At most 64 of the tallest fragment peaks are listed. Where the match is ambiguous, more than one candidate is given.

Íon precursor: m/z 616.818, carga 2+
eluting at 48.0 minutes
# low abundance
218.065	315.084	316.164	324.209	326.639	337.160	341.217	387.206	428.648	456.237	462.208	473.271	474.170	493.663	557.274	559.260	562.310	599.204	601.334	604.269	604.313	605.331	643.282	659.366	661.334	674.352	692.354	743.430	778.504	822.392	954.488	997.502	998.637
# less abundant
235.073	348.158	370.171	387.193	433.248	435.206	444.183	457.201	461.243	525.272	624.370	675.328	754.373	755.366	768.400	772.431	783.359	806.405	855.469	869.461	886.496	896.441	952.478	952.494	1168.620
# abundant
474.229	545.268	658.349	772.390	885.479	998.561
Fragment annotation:
  387.193 y3
  474.229 y4
  545.268 y5
  658.349 y6
  772.390 y7
  885.479 y8
  998.561 y9
  235.073 b2
  348.158 b3
  461.243 b4
  370.171 y3-NH3
  457.201 y4-NH3
  754.373 y7-H2O
  755.366 y7-NH3
  557.274 b5-H2O
  624.370 b6-CH4SO
  433.248 a4
  341.217 int LLN
Best match: SM[+15.9949]LLNLASPDR
Estimated confidence: high, 99%
Modifications: oxidation on M2; Calculated mass: 1231.6231 Da; Cleavages seen: 7 of 10; From protein: Complement component c3b, tandem duplicate 2 (LOC109047018, A0A8C2FSH7); Location: 1270-1280; Precursor neutral mass: 1231.621 Da

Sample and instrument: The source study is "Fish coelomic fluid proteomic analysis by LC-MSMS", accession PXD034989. Peptides were produced with trypsin as the protease. The spectra were recorded on timsTOF Pro.